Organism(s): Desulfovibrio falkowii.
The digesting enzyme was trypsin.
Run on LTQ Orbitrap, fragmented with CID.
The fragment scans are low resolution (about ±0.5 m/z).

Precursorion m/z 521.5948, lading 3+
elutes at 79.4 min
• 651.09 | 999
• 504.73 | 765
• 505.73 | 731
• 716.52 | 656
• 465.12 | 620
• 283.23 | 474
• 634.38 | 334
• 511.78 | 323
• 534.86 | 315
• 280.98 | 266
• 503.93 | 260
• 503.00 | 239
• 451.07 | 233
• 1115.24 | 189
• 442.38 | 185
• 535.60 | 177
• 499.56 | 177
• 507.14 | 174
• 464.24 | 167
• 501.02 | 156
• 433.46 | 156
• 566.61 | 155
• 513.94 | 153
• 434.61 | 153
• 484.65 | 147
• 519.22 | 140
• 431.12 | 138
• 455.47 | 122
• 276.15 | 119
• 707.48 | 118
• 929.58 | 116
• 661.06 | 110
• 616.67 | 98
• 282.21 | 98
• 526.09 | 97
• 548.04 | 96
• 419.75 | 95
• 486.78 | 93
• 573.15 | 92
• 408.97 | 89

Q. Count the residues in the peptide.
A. Peptide length = 15 residues.

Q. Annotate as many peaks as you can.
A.
ion	m/z
y13^2+	651.09
y14^2+	716.52
b9^2+	465.12
y6	634.38
y4	464.24
y10-H2O^2+	501.02
b4-NH3	431.12
y2	276.15
y14-H2O^2+	707.48
b9	929.58
b8^2+	408.97

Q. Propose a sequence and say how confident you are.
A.
1. MMGKPVDGLVAGMEK (prob. 99%)

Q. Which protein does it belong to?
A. Cytochrome c domain-containing protein (Defa_08780, A0ABQ0E710), residues 52 to 66.